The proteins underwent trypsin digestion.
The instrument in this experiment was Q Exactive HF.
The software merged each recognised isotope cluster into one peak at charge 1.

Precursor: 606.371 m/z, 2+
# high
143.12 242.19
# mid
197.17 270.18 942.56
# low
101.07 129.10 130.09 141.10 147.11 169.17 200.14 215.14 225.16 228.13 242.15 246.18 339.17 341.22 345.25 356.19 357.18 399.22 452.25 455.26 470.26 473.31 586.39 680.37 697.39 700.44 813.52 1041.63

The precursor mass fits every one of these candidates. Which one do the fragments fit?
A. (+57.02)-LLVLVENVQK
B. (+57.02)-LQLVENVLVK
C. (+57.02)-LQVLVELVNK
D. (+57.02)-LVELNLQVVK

Option: D; peptide: (+57.02)-LVELNLQVVK.

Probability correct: 90%
Peak annotations: 101.07 [imm Q] | 129.10 [y1-H2O] | 130.09 [y1-NH3] | 143.12 [a1] | 147.11 [y1] | 200.14 [int LN-CO] | 228.13 [int LN] | 242.15 [int LQ] | 242.19 [a2] | 246.18 [y2] | 270.18 [b2] | 339.17 [int ELN-H2O] | 341.22 [int LNL] | 345.25 [y3] | 356.19 [int NLQ] | 357.18 [int ELN] | 399.22 [b3] | 455.26 [int NLQV] | 470.26 [int ELNL] | 473.31 [y4] | 586.39 [y5] | 700.44 [y6] | 813.52 [y7] | 942.56 [y8] | 1041.63 [y9]